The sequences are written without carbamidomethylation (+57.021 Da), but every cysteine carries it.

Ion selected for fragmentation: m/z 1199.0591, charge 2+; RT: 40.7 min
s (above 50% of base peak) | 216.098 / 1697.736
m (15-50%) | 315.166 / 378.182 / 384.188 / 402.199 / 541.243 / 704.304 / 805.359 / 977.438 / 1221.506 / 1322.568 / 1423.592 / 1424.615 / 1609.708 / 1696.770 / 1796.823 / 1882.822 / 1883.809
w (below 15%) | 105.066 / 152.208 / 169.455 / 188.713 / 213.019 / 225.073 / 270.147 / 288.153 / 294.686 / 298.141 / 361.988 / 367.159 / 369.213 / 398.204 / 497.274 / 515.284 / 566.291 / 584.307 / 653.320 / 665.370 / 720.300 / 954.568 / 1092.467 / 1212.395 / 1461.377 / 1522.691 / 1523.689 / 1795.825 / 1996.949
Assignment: SQVSLSLSSVTTDDTATYYCAK, 0.70; alternatively SQVSLSLSSVTSEDTATYYCAK, 0.20
Peak annotations under the best match: 378.18 y3 +CAK | 541.24 y4 +Y | 704.30 y5 +Y | 805.36 y6 +T | 977.44 y8 +TA | 1092.47 y9 +D | 1795.83 y16 | 1882.82 y17 +S | 216.10 b2 +SQ | 315.17 b3 +V | 402.20 b4 +S | 515.28 b5 +L | 298.14 b3-NH3 | 384.19 b4-H2O | 497.27 b5-H2O | 584.31 b6-H2O | 270.15 int. SLS-H2O | 288.15 int. SLS | 1796.82 y16 13C | 1883.81 y17 13C

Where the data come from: The peptides come from proteins digested with trypsin. For these measurements the instrument was LTQ Orbitrap Elite.